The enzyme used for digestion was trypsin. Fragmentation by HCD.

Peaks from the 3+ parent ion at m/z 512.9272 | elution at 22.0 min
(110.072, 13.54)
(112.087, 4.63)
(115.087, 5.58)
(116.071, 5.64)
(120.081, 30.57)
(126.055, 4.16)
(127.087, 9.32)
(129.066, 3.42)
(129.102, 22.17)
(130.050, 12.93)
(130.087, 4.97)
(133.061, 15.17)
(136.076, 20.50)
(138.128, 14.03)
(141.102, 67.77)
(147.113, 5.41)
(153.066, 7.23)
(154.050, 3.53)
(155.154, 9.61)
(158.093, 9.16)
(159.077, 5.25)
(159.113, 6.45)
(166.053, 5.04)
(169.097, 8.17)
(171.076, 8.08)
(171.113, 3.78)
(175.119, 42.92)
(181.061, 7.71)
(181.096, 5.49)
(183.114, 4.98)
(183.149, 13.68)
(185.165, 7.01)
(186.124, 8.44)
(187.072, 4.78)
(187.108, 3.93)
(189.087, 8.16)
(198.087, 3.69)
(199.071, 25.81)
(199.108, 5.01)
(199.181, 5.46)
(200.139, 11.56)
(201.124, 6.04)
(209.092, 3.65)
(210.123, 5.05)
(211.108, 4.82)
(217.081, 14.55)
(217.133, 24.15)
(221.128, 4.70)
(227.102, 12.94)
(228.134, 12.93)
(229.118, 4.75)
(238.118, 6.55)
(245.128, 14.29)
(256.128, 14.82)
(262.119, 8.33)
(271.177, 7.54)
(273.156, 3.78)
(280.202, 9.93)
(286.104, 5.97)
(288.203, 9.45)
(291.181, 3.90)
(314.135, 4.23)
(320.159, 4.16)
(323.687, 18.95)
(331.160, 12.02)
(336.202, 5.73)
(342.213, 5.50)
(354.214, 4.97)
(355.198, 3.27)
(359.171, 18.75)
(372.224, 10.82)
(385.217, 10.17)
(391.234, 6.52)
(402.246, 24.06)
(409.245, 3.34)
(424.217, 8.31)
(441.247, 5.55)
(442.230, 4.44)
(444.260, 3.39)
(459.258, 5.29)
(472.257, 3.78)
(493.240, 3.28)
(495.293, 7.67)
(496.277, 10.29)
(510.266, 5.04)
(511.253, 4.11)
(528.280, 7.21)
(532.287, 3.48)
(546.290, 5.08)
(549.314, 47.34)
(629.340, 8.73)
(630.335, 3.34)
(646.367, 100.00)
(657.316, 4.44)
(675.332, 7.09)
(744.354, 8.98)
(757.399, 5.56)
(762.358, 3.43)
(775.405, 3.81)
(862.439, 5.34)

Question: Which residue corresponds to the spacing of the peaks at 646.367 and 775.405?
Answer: The gap comes to 129.038. The residue that fits is glutamate (E), residue mass 129.043.

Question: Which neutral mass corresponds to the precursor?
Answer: The calculation (m/z − 1.00728) × 3 returns 1535.760 Da.

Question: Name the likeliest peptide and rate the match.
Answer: (+57.02)-KSVSSESEPFNLR (prob. 0.85) or K(+57.02)SVSSESEPFNLR (prob. 0.05)

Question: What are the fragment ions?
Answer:
- y(1), 175.119
- y(2), 288.203
- y(3), 402.246
- y(4), 549.314
- y(5), 646.367
- y(5)(2+), 323.687
- y(6), 775.405
- y(7), 862.439
- b(1), 186.124
- b(2), 273.156
- b(3), 372.224
- b(4), 459.258
- b(5), 546.290
- b(6), 675.332
- b(7), 762.358
- y(1)-NH3, 158.093
- y(2)-NH3, 271.177
- y(3)-NH3, 385.217
- y(4)-NH3, 532.287
- y(5)-NH3, 629.340
- y(6)-H2O, 757.399
- b(2)-NH3, 256.128
- b(3)-H2O, 354.214
- b(3)-NH3, 355.198
- b(4)-H2O, 441.247
- b(4)-NH3, 442.230
- b(4)-H2O(2+), 221.128
- b(5)-H2O, 528.280
- b(6)-H2O, 657.316
- b(7)-H2O, 744.354
- SV-CO internal, 159.113
- SV-H2O internal, 169.097
- SV internal, 187.108
- SE-CO internal, 189.087
- SE-H2O internal, 199.071
- EP-CO internal, 199.108
- NL-CO internal, 200.139
- EP-H2O internal, 209.092
- SE internal, 217.081
- PF-CO internal, 217.133
- EP internal, 227.102
- NL internal, 228.134
- PF internal, 245.128
- FN internal, 262.119
- SEP internal, 314.135
- PFN internal, 359.171
- PFNL internal, 472.257
- imm. R-NH3, 112.087
- imm. F, 120.081

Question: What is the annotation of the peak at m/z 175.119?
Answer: What appears at m/z 175.119 is y(1), namely the last residue (R), charge 1+.

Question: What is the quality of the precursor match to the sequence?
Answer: The calculated m/z is 512.9266, so the error is +1.2 ppm.

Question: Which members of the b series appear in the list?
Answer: b1, b2, b3, b4, b5, b6 and b7.